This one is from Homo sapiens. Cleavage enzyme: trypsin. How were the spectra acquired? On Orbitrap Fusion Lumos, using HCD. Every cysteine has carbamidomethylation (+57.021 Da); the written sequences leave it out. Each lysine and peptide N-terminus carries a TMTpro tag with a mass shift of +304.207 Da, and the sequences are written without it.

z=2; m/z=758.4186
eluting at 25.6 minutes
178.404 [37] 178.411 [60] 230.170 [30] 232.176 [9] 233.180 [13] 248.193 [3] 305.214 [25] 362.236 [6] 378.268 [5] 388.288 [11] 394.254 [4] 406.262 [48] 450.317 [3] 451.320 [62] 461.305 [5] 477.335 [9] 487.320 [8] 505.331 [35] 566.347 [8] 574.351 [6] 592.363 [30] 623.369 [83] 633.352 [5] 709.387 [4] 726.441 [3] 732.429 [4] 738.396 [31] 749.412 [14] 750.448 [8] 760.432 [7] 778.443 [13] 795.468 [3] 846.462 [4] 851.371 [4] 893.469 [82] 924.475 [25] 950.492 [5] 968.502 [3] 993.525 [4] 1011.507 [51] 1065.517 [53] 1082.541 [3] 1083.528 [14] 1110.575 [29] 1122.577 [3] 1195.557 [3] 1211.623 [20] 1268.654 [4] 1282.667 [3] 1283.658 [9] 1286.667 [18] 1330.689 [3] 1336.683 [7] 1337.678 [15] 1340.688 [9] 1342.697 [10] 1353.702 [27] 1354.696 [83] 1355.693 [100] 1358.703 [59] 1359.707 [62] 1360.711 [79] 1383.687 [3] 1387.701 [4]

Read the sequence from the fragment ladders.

The neutral mass calculated from the precursor m/z 758.4186 and charge 2+ is 1514.823 Da.

y ions, from the C-terminus, starting at water plus a proton (19.018):
y1 451.320: +432.302 = K(+304.21)
y2 566.347: +115.027 = D
y3 623.369: +57.022 = G
y4 738.396: +115.027 = D
y5 924.475: +186.079 = W
y6 1011.507: +87.032 = S
y7 1110.575: +99.068 = V
From the last y ion to the whole peptide (MH+): 405.25 = T with the terminal +304.21

b ladder (N-terminus first), start = proton (1.007):
b1 406.262: +405.255 = T with the terminal +304.21
b2 505.331: +99.069 = V
b3 592.363: +87.032 = S
b4 778.443: +186.080 = W
b5 893.469: +115.026 = D
b6 950.492: +57.023 = G
b7 1065.517: +115.025 = D
MH+ - H2O - last b ion: 432.30 = K(+304.21)

Sequence matched: TVSWDGDK (theoretical mass 1514.823 Da).

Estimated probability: 99%
Fragment matches: 305.214 (whole tag), 378.268 (a1), 406.262 (b1), 451.320 (y1), 477.335 (a2), 487.320 (b2-18), 505.331 (b2), 566.347 (y2), 574.351 (b3-18), 592.363 (b3), 623.369 (y3), 738.396 (y4), 749.412 (precursor-18(2+)), 750.448 (a4), 760.432 (b4-18), 778.443 (b4), 893.469 (b5), 924.475 (y5), 950.492 (b6), 1011.507 (y6), 1065.517 (b7), 1110.575 (y7)